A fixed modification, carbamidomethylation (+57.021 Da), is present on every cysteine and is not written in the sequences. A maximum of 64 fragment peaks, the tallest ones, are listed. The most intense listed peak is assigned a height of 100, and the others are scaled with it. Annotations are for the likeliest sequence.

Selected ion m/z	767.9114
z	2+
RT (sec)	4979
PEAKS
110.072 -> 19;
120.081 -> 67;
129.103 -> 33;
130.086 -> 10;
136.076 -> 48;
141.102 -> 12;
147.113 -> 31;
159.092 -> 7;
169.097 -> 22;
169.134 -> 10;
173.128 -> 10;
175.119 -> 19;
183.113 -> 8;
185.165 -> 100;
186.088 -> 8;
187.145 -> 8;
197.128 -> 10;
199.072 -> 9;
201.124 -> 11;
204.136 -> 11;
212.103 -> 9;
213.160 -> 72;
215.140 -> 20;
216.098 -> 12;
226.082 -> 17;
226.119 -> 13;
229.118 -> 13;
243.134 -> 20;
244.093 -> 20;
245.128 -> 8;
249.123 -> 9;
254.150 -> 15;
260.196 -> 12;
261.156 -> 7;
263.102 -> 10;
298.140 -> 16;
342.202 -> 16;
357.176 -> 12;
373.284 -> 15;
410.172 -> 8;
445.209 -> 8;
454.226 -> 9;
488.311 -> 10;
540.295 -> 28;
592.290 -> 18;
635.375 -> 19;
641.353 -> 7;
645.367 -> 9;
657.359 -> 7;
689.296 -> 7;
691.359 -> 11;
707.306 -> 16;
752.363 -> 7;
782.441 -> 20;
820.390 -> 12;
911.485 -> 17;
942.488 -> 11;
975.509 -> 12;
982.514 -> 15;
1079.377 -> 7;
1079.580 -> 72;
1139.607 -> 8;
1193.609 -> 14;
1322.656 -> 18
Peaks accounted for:
y1	147.11
y2	260.20
y3	373.28
y4	488.31
y5	635.38
y6	782.44
y7	911.49
y8	982.51
y9	1079.58
y9^2	540.30
y10	1193.61
y11	1322.66
b2	213.16
b3	342.20
y1-H2O	129.10
y1-NH3	130.09
a2	185.17
internal-PA-CO	141.10
internal-PA	169.10
internal-DL-CO	201.12
internal-NP	212.10
internal-LE-CO	215.14
internal-EN-CO	216.10
internal-EN-H2O	226.08
internal-DL	229.12
internal-LE	243.13
internal-EN	244.09
internal-FD	263.10
internal-PAE	298.14
internal-LEN	357.18
internal-FFD	410.17
internal-PAEF	445.21
internal-LENP	454.23
internal-PAEFFD	707.31
imm F	120.08
Hits:
1) VLENPAEFFDLLK (99%)
Mods: none; Elemental formula: C73H111N15O21; Theoretical neutral mass: 1533.8079 Da; Bond coverage: 11 of 12; Measured neutral mass: 1533.808 Da; Stretches of unproven order: V1-L2

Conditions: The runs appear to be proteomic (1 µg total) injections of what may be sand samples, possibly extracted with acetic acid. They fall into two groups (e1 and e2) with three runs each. The protease used was trypsin. The peptide ions were fragmented by HCD.